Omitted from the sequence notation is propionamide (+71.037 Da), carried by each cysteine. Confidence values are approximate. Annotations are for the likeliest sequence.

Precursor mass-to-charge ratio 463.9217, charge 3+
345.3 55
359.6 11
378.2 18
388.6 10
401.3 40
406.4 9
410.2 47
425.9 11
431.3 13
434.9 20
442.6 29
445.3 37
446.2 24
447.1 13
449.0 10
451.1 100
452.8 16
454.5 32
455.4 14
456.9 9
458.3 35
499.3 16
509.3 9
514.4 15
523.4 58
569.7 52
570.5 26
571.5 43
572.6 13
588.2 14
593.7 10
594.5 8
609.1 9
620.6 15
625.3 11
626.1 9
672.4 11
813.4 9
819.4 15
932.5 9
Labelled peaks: y3 +VAR (345.3), y4 +L (458.3), y5 +L (571.5), y6++ +M(+15.99) (359.6), y8++ +DA (452.8), b6 (672.4), b7 +M(+15.99) (819.4), b7++ (410.2), b8 +L (932.5), b9++ +L (523.4), b7-H2O++ (401.3), b9-H2O++ (514.4), y5 isotope (572.6)
Best hit: TLRDDAM(+15.99)LLVAR (confident, 99%)
Molecular formula: C58H104N18O19S | Matched intensity: 41% | Bonds covered: 5 of 11 | Precursor neutral mass: 1388.743 Da

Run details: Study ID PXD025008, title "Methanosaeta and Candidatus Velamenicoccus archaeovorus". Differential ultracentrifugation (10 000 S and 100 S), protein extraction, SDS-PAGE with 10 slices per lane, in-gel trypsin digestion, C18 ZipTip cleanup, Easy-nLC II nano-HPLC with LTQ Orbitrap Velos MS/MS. Conditions of this sample: run type: fraction series; organism: Methanosaeta and Candidatus Velamenicoccus archaeovorus (enrichment culture); material: cells; medium: methanogenic medium with limonene as carbon source; extract: 10 000 S pellet (10kS cells); fraction: gel slice 04. Proteins were digested with trypsin. Measured on LTQ Orbitrap Velos (CID). The fragment scans are low resolution (about ±0.5 m/z).